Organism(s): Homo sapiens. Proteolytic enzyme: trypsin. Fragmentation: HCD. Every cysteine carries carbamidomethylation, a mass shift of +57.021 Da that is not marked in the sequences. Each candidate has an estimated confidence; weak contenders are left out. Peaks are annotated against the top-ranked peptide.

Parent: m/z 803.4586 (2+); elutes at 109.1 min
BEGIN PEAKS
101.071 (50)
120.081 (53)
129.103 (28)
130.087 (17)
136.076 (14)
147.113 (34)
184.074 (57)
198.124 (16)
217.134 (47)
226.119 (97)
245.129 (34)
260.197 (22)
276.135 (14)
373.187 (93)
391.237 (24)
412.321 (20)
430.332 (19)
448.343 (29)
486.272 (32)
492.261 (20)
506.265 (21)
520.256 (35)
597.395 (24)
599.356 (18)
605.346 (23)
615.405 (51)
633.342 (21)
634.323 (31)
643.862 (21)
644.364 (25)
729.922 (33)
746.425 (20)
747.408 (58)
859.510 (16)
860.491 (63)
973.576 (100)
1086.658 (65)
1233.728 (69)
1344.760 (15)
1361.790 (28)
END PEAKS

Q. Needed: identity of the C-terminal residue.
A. Lysine (K)

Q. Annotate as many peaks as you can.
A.
ion	m/z
y1 +K	147.11
y2 +L	260.20
y3 +M	391.24
y4 +D	506.27
y5 +Q	634.32
y6 +L	747.41
y7 +L	860.49
y8 +L	973.58
y9 +I	1086.66
y10 +F	1233.73
y11 +Q	1361.79
y12^2 +P	729.92
b2 +FP	245.13
b3 +Q	373.19
b4 +F	520.26
b5 +I	633.34
b6 +L	746.43
b7 +L	859.51
y1-18	129.10
y1-17	130.09
y11-17	1344.76
a2	217.13
a4	492.26
a5	605.35
internal-PQ-28	198.12
internal-PQ	226.12
internal-QF	276.14
internal-PQFI	486.27
internal-PQFIL	599.36
Q immonium	101.07
F immonium	120.08

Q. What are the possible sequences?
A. FPQFILLLQDMLK - 0.99

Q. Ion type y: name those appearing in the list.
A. y1, y2, y3, y4, y5, y6, y7, y8, y9, y10, y11 and y12.

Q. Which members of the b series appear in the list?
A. b2, b3, b4, b5, b6 and b7.

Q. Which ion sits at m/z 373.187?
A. The m/z 373.187 peak is b3, meaning the first 3 residues (FPQ), charge 1+.

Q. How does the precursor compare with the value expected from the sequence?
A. The error is +1.6 ppm relative to the theoretical m/z of 803.4573.